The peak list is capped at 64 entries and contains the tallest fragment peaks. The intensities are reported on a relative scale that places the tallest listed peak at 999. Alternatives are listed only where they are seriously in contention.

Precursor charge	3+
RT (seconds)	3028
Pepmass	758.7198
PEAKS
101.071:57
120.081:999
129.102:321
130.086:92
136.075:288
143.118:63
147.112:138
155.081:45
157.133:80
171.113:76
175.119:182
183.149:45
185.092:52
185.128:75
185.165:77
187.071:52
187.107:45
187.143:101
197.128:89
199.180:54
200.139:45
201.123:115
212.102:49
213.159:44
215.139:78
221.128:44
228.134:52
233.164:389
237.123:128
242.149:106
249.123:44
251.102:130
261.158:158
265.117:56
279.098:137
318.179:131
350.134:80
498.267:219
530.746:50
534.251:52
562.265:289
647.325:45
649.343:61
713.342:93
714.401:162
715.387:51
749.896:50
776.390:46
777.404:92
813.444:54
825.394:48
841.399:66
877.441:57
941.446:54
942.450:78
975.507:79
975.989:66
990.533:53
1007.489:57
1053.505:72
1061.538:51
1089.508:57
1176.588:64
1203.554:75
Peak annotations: 147.112 [y1+]; 562.265 [y6+]; 776.390 [y8+]; 877.441 [y9+]; 990.533 [y10+]; 1176.588 [y12+]; 261.158 [b2+]; 318.179 [b3+]; 1007.489 [b18++]; 129.102 [y1-H2O+]; 130.086 [y1-NH3+]; 187.107 [y2-NH3+]; 498.267 [y6-CH4SO+]; 813.444 [y9-CH4SO+]; 233.164 [a2+]; 101.071 [immonium Q]; 120.081 [immonium F]
Call: FLGFEQTFKN[Deamidated]ALTTLPM[Oxidation]GGGK (about even); alternatively FLGFEQTFKN[Deamidated]ALTTLP[Oxidation]MGGGK (less likely)

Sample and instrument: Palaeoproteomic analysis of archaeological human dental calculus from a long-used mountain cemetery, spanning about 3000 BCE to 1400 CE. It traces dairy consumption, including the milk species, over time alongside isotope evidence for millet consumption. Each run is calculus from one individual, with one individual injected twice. Dental calculus (5–10 mg) demineralized in 0.5 M EDTA, lysed in SDS/DTT buffer, FASP with urea washes, iodoacetamide alkylation, overnight trypsin digestion, C18 StageTip cleanup; label-free LC-MS/MS on a Q Exactive HF-X. Sample details: organism: Homo sapiens; material: dental calculus; extract: EDTA demineralization, FASP tryptic digest. Protein cleavage by trypsin.